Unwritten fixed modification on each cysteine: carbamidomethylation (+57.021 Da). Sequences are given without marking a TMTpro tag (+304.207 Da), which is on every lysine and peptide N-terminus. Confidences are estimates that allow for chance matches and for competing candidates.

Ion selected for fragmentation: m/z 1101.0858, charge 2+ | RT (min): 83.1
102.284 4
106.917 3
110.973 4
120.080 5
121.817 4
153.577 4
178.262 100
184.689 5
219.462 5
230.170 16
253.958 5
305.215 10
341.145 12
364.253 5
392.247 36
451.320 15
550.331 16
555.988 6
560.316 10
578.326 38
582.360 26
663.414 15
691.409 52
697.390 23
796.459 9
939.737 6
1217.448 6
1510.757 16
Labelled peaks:
* 451.320 = y(1) +K
* 582.360 = y(2) +M
* 697.390 = y(3) +D
* 796.459 = y(4) +V
* 1510.757 = y(10)
* 392.247 = b(1) +S
* 578.326 = b(2) +W
* 691.409 = b(3) +L
* 560.316 = b(2)-H2O
* 364.253 = a(1)
* 550.331 = a(2)
* 663.414 = a(3)
* 341.145 = PQD internal
* 305.215 = intact tag
Interpretation: SWLPQDCTLVDMK (prob. 99%)
PTMs: only the fixed ones | Calculated monoisotopic mass: 2200.1517 Da | Cleavages seen: 7 of 12 | Protein: Bifunctional phosphoribosylaminoimidazole carboxylase/phosphoribosylaminoimidazole succinocarboxamide synthetase (Paics, Q9DCL9) | Location: 179-191 | Species: Mus musculus

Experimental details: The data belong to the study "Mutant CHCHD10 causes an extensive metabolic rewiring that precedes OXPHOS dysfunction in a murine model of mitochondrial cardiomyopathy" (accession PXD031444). The biological material was derived from Mus musculus. Recorded for this sample: material: heart. Enzyme: trypsin. Measured on Orbitrap Fusion Lumos (HCD).